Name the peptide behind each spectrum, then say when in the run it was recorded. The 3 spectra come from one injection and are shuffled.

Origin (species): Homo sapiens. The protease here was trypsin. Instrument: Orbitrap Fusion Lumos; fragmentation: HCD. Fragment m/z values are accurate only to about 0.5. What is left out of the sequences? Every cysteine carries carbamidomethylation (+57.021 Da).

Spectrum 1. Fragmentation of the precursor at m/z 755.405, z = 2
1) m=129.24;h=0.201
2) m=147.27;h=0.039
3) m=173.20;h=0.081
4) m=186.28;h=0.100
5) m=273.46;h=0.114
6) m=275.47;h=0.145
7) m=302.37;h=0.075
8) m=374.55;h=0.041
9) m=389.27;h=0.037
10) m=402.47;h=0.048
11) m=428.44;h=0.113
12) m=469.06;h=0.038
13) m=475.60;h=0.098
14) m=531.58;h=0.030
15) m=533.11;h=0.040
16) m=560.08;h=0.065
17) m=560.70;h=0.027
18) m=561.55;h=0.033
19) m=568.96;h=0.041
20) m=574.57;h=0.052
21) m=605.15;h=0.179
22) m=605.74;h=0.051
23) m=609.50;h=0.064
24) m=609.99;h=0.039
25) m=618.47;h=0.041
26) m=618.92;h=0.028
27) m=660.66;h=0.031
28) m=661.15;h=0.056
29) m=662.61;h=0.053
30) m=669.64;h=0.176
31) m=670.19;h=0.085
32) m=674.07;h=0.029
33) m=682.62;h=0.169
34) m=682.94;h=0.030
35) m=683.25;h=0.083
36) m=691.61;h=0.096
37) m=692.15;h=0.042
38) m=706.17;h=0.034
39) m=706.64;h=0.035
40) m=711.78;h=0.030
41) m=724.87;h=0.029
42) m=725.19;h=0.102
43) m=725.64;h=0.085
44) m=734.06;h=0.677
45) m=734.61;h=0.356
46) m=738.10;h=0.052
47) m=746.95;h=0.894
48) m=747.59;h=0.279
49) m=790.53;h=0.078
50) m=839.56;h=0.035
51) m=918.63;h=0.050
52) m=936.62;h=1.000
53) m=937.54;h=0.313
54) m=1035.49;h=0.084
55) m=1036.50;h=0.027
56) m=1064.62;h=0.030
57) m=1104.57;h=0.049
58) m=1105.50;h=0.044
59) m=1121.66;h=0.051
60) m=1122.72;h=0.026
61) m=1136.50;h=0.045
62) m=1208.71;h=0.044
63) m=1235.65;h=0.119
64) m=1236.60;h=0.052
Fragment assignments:
147.27 → y1 +K
275.47 → y2 +K
374.55 → y3 +V
475.60 → y4 +T
574.57 → y5 +V
711.78 → y6 +H
839.56 → y8 +GA
936.62 → y9 +P
533.11 → y10^2 +K
561.55 → y11^2 +G
605.15 → y12^2 +S
669.64 → y13^2 +E
173.20 → b1 +[+43.0058]-E
302.37 → b2 +E
389.27 → b3 +S
1035.49 → b10
1136.50 → b11 +T
1235.65 → b12 +V
682.62 → b13^2 +K
129.24 → y1-H2O
428.44 → b4-H2O
937.54 → y9 M+1
1036.50 → b10 M+1
1236.60 → b12 M+1
Sequence: [+43.0058]-EESGKPGAHVTVKK (confidence 85%)
Elution time: 19.2 minutes

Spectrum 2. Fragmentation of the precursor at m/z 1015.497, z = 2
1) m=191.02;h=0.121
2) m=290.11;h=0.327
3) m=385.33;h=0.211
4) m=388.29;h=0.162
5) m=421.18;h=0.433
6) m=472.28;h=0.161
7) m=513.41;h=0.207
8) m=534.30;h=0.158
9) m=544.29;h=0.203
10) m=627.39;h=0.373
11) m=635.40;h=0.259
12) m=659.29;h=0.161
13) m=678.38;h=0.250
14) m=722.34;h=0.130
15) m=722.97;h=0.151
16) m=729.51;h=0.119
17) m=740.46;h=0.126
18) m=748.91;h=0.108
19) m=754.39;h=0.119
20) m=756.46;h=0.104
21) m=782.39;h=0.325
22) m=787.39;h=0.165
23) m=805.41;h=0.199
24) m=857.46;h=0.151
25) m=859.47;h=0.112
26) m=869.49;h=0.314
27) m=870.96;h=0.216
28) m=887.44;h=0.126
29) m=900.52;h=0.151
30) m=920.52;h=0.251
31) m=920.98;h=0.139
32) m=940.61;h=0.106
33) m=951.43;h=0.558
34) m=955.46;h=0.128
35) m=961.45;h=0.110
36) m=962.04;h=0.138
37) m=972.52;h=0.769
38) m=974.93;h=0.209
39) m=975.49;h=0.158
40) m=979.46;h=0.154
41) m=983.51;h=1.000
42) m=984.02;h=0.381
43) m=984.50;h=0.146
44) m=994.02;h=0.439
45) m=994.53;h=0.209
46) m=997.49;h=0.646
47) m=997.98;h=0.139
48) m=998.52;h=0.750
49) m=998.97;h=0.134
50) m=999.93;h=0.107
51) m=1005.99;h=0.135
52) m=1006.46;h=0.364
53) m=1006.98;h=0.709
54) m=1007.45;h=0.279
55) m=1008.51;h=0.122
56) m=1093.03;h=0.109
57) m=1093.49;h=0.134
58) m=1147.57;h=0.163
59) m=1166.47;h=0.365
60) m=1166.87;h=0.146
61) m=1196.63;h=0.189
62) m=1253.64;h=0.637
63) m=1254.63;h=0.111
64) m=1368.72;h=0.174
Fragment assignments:
385.33 → y3 +PLR
513.41 → y4 +K
756.46 → y7 +GAD
857.46 → y8 +T
1196.63 → y11 +PQN
1253.64 → y12 +G
627.39 → y12^2
1368.72 → y13 +D
748.91 → y14^2 +Q
805.41 → y15^2 +I
870.96 → y16^2 +M
920.52 → y17^2 +V
191.02 → b1 +[+43.0058]-M[+15.9949]
290.11 → b2 +V
421.18 → b3 +M
534.30 → b4 +I
1006.98 → precursor-H2O^2
1254.63 → y12 M+1
Sequence: [+43.0058]-M[+15.9949]VMIQDGPQNTGADKPLR (confidence 90%)
Elution time: 65.0 minutes

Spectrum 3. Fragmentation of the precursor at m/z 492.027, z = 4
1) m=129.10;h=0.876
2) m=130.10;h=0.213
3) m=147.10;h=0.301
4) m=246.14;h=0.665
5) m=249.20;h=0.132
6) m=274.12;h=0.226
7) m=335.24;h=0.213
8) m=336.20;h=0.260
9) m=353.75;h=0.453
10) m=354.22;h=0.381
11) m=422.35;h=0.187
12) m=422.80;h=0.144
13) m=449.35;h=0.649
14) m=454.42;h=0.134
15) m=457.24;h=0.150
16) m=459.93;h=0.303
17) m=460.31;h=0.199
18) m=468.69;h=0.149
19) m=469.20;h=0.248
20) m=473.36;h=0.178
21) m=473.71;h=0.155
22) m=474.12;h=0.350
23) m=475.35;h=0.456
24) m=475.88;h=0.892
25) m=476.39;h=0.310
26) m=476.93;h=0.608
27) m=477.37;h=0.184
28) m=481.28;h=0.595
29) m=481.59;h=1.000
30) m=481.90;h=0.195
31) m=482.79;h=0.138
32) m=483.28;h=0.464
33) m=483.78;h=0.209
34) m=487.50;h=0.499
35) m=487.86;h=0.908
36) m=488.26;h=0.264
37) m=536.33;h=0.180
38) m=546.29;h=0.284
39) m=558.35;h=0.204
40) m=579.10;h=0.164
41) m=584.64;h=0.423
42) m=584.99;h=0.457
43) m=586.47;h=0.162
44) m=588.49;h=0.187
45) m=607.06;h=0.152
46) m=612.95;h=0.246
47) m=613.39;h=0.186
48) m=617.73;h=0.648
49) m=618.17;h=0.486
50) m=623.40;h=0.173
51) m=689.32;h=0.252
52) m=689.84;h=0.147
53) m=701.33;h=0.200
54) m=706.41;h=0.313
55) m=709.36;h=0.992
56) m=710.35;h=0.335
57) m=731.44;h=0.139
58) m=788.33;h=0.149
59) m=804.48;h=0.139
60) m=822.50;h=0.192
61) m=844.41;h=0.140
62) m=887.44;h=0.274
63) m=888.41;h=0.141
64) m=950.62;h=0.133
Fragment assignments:
147.10 → y1 +K
475.35 → y4 +TVK
588.49 → y5 +L
950.62 → y9
475.88 → y9^2
617.73 → y17^3
457.24 → b4
586.47 → b5 +E
701.33 → b6 +D
788.33 → b7 +S
887.44 → b8 +V
689.32 → b13^2
129.10 → y1-H2O
584.99 → y16^3 or b11^2
487.86 → precursor-H2O^4
888.41 → b8 M+1
Sequence: [+43.0058]-AVSREDSVKPGAHLTVKK (confidence 85%)
Elution time: 38.0 minutes